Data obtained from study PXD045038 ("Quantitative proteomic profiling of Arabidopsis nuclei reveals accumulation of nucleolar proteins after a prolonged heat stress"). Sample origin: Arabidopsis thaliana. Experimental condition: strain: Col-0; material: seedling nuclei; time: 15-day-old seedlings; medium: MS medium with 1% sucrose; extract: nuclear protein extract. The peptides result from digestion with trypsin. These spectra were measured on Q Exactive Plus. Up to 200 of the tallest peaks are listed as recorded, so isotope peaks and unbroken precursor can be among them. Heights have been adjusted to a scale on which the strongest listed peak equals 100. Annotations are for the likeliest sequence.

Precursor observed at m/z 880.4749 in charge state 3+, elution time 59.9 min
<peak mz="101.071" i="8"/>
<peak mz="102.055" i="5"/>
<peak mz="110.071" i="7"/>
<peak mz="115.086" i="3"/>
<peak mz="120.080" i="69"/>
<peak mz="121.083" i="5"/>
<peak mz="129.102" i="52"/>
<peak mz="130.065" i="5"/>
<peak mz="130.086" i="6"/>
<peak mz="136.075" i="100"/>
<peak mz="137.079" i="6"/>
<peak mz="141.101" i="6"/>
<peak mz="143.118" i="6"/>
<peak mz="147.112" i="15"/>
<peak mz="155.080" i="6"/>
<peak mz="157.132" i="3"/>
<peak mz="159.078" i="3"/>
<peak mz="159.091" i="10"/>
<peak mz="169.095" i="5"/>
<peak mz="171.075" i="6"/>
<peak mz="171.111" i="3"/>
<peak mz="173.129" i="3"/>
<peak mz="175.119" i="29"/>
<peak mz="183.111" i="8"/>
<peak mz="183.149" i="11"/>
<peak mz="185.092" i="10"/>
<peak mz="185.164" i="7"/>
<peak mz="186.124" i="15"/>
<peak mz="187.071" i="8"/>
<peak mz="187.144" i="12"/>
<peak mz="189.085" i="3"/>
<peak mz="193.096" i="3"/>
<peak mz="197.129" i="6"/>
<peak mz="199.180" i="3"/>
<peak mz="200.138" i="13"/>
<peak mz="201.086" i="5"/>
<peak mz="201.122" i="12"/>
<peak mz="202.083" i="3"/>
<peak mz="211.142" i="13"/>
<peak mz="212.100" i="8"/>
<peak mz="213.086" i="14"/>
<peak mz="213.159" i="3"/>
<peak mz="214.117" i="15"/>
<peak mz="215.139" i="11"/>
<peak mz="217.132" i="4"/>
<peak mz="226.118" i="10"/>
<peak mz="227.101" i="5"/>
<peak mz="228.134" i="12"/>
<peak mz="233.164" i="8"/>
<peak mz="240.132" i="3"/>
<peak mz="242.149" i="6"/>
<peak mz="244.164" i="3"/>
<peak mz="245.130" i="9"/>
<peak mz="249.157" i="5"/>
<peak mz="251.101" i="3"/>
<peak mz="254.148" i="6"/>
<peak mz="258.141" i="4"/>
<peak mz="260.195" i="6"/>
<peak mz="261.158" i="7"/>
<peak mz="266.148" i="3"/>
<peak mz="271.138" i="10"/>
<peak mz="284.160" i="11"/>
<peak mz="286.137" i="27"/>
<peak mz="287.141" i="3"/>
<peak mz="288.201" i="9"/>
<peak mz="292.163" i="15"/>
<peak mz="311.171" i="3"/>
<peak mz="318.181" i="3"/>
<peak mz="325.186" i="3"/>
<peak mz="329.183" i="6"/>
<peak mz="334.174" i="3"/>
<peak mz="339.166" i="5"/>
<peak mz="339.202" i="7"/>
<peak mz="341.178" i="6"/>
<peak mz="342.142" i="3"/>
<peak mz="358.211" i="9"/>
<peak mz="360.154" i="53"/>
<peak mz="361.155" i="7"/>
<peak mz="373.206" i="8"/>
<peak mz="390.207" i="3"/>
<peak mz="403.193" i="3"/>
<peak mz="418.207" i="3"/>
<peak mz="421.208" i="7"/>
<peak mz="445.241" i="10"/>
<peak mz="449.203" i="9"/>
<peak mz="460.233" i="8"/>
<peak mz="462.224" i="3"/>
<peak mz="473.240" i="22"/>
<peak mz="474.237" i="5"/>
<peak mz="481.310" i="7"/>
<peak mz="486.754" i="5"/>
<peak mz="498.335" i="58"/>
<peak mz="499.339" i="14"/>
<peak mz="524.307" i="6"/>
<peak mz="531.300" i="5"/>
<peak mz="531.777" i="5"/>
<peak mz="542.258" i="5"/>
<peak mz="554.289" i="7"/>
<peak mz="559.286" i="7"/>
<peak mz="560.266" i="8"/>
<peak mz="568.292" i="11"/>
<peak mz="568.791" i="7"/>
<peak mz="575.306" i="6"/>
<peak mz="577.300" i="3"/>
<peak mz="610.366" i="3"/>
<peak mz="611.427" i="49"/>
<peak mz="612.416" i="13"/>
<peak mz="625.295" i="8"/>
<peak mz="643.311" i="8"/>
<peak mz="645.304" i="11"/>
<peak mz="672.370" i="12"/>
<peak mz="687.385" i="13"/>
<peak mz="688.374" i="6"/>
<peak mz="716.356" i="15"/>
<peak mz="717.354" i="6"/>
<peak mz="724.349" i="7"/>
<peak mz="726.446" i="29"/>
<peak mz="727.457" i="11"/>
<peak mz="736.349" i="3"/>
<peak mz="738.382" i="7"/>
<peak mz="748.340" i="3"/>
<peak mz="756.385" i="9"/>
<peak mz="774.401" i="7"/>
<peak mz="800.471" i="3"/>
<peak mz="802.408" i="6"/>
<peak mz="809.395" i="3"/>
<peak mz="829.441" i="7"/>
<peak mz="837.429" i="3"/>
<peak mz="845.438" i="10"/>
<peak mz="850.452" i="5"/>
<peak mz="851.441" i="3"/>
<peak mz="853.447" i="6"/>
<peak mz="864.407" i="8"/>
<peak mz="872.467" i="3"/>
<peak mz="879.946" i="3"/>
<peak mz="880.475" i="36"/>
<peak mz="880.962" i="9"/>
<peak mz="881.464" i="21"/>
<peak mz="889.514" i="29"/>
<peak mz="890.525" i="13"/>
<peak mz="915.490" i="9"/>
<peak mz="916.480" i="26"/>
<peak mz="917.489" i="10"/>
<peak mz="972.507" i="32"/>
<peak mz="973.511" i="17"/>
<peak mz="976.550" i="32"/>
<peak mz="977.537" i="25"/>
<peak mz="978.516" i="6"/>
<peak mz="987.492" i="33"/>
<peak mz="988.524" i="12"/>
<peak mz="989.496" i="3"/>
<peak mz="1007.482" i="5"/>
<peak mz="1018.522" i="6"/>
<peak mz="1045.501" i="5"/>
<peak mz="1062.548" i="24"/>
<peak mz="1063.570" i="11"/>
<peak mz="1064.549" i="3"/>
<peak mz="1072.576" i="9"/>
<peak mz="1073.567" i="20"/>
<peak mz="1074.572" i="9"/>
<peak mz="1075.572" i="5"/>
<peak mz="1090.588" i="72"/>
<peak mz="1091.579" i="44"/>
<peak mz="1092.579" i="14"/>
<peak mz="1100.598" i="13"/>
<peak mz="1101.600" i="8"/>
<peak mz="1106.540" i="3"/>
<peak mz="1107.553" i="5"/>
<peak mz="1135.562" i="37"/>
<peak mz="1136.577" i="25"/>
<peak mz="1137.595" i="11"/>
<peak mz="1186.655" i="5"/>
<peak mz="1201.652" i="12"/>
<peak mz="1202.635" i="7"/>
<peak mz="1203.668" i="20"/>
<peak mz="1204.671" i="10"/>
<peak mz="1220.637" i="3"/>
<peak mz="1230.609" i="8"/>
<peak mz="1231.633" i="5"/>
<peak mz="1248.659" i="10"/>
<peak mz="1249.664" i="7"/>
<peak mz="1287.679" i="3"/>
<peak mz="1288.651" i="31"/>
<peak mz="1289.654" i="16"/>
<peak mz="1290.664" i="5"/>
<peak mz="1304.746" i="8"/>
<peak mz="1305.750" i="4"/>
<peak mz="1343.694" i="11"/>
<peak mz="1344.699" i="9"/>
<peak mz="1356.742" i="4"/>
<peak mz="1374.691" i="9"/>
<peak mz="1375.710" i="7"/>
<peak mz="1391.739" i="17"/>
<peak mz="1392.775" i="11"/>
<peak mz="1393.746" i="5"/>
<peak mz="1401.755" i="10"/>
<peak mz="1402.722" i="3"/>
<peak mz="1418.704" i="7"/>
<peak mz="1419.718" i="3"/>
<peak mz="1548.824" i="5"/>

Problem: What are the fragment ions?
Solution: y1+ at 175.119 | y2+ at 288.201 | y4+ at 498.335 | y5+ at 611.427 | y6+ at 726.446 | y7+ at 889.514 | y8+ at 976.550 | y9+ at 1090.588 | y10+ at 1203.668 | y11+ at 1304.746 | y12+ at 1391.739 | b2+ at 187.071 | b3+ at 286.137 | b4+ at 449.203 | b5+ at 577.300 | b7+ at 802.408 | b8+ at 915.490 | b9+ at 972.507 | b9++ at 486.754 | b10+ at 1135.562 | b10++ at 568.292 | b11+ at 1248.659 | y4-NH3+ at 481.310 | y9-H2O+ at 1072.576 | y9-NH3+ at 1073.567 | y10-NH3+ at 1186.655 | y11-NH3+ at 1287.679 | y12-H2O++ at 687.385 | b5-H2O+ at 559.286 | b5-NH3+ at 560.266 | b11-NH3+ at 1231.633 | b13-H2O+ at 1418.704 | b19-H2O++ at 1062.548 | a2+ at 159.078 | a3+ at 258.141 | a4+ at 421.208 | precursor+++ at 880.475 | int. LG-CO at 143.118 | int. ST-H2O at 171.075 | int. LG at 171.111 | int. IS-CO at 173.129 | int. IS-H2O at 183.111 | int. LP-CO at 183.149 | int. TL-CO at 187.144 | int. ST at 189.085 | int. TL-H2O at 197.129 | int. LN-CO at 200.138 | int. IS at 201.122 | int. NS at 202.083 | int. LP at 211.142 | int. TL at 215.139 | int. PQ at 226.118 | int. LN at 228.134 | int. QL at 242.149 | int. SY at 251.101 | int. YK at 292.163 | int. TLN-H2O at 311.171 | int. TLN at 329.183 | int. LGY at 334.174 | int. PQL at 339.202 | int. PQLGYI at 672.370 | imm(Q) at 101.071 | imm(Y) at 136.075 | imm(Y) iso1 at 137.079 | b3+ iso1 at 287.141 | y4+ iso1 at 499.339 | b10++ iso1 at 568.791 | y7+ iso1 at 890.525 | b9+ iso1 at 973.511 | y9-NH3+ iso1 at 1074.572 | y9-NH3+ iso2 at 1075.572 | y10+ iso1 at 1204.671 | b11+ iso1 at 1249.664 | y11+ iso1 at 1305.750 | b13-H2O+ iso1 at 1419.718

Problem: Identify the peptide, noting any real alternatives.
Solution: ADVYKPQLGYISTLNSYDLPILR (99%)